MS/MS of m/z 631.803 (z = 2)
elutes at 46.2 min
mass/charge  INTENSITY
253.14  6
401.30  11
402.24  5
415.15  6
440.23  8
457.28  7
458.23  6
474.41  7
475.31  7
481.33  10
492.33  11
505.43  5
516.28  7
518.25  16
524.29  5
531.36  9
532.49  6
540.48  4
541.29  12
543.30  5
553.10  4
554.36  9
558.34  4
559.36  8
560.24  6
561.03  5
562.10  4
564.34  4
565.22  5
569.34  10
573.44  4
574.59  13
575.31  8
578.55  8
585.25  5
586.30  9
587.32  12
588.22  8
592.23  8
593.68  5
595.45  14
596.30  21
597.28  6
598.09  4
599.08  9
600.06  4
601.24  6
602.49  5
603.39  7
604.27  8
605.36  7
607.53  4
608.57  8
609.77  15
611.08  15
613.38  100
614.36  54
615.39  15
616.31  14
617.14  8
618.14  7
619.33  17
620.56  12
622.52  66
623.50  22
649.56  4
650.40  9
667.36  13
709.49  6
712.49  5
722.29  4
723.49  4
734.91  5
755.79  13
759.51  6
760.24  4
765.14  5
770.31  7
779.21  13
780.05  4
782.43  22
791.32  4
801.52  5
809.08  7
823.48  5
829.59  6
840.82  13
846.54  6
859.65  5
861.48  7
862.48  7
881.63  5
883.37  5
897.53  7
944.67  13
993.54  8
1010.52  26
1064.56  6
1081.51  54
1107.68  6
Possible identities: {"LYYNLDDIAY": 0.99}
Mods: none
Chemical formula: C60H83N11O19
Monoisotopic mass: 1261.5867 Da
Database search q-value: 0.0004
Protein match: Lipoamide acyltransferase component of branched-chain alpha-keto acid dehydrogenase complex, mitochondrial (DBT, P11182)
Residues: 121-130
Organism: Homo sapiens
Neutral mass: 1261.591 Da
Peptide ends: one end was not made by the enzyme
Stretches of unproven order: L1-Y3
Interpreted peaks: 253.14 y2+ | 440.23 b3+ | 481.33 y4+ | 554.36 b4+ | 596.30 y5+ | 597.28 y5+ M+1 | 622.52 precursor-H2O++ | 650.40 b5-NH3+ | 667.36 b5+ | 782.43 b6+ | 823.48 y7+ | 897.53 b7+ | 993.54 b8-NH3+ | 1010.52 b8+ | 1064.56 b9-NH3+ | 1081.51 b9+

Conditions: Organism of origin: Homo sapiens. Recorded for this sample: strain: HEK293T; material: cells; treatment: bait: MALAT1-targeting guide RNA; method: CARPID proximity labelling, LC-MS/MS. Cleaved with trypsin. Fragment tolerance: 0.5 m/z.